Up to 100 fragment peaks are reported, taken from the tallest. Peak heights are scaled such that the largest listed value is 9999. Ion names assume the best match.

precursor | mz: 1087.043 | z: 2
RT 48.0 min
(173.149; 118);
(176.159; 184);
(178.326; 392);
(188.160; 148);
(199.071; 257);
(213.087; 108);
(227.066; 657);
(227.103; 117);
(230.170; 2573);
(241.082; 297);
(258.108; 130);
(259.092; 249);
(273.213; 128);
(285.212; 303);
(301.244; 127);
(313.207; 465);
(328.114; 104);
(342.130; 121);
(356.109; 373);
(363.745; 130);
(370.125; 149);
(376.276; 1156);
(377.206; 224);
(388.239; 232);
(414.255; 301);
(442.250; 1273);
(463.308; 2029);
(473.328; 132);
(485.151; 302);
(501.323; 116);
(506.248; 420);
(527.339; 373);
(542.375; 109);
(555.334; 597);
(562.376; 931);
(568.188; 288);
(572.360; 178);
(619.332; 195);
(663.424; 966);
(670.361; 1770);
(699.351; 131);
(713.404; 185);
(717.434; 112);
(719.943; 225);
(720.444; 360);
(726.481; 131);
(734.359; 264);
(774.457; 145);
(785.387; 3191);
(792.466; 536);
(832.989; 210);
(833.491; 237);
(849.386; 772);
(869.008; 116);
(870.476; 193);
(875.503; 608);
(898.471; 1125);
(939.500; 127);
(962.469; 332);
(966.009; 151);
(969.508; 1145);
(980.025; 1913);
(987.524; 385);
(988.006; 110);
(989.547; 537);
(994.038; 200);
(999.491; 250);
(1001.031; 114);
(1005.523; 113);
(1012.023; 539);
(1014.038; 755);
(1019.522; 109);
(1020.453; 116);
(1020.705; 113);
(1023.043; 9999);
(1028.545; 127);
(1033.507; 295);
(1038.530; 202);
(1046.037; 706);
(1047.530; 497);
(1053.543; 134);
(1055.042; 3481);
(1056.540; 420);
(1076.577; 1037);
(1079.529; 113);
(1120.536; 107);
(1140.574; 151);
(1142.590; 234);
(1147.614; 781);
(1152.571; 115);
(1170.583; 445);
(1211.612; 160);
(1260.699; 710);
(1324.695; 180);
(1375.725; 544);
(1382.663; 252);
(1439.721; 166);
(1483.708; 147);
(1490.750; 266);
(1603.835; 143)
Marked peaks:
* 376.276 = y1 +K(+229.16)
* 463.308 = y2 +S
* 562.376 = y3 +V
* 663.424 = y4 +T
* 792.466 = y5 +E
* 939.500 = y6 +M(+15.99)
* 1053.543 = y7 +N
* 1140.574 = y8 +S
* 1211.612 = y9 +A
* 1324.695 = y10 +L
* 1439.721 = y11 +D
* 377.206 = b1 +(+229.16)-M(+15.99)
* 506.248 = b2 +E
* 619.332 = b3 +I
* 734.359 = b4 +D
* 849.386 = b5 +D
* 962.469 = b6 +L
* 1033.507 = b7 +A
* 1120.536 = b8 +S
* 774.457 = y5-H2O
* 875.503 = y6-CH4SO
* 989.547 = y7-CH4SO
* 1076.577 = y8-CH4SO
* 1147.614 = y9-CH4SO
* 1260.699 = y10-CH4SO
* 1375.725 = y11-CH4SO
* 1490.750 = y12-CH4SO
* 1603.835 = y13-CH4SO
* 442.250 = b2-CH4SO
* 555.334 = b3-CH4SO
* 670.361 = b4-CH4SO
* 785.387 = b5-CH4SO
* 898.471 = b6-CH4SO
* 969.508 = b7-CH4SO
* 1056.540 = b8-CH4SO
* 1170.583 = b9-CH4SO
* 1055.042 = parent-CH4SO 2+
* 230.170 = cleaved tag
Top candidate: (+229.16)-M(+15.99)EIDDLASNM(+15.99)ETVSK(+229.16) 99%
Theoretical neutral mass: 2172.0696 Da; Bond coverage: 14 of 14; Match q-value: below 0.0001; Taxon: Mus musculus

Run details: The sample material stems from Mus musculus. Recorded for this sample: strain: C57BL/6J; material: quadriceps muscle; extract: TiO2 phosphopeptide enrichment (acetyl-lysine flow-through); sex: male; mixed groups: young, aged, aged + Corylin, pooled reference. Digestion was done with trypsin. Acquisition was done on Orbitrap Fusion Lumos.